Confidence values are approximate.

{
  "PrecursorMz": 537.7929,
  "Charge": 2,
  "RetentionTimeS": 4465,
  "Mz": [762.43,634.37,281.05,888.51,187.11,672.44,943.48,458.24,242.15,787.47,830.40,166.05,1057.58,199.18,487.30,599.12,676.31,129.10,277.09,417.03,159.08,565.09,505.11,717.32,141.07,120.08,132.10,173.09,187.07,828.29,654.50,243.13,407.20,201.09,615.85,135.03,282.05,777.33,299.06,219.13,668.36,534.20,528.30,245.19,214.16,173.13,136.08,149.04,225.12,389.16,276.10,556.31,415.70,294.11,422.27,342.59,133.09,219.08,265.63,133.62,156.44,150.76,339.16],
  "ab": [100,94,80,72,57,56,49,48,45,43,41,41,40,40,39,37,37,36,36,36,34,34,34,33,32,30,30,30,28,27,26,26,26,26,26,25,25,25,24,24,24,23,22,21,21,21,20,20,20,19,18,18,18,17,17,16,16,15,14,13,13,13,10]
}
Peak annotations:
888.51,y8
672.44,y6
943.48,b9
787.47,y7
830.40,b8
159.08,a2
717.32,b7
132.10,y1
187.07,b2
407.20,b8-NH3(2+)
245.19,y2
415.70,b8(2+)
Plausible peptides:
- GETDGTRLLL (confident, 99%)
Modified residues: none | Monoisotopic mass: 1073.5717 Da | Error: -0.4 ppm | Explained intensity: 23% | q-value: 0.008 | Protein's organism: Homo sapiens | Measured neutral mass: 1073.571 Da

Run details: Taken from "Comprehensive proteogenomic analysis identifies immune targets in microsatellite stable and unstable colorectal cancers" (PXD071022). The sample material stems from Homo sapiens. No protease was added before measurement. The instrument was Orbitrap Ascend.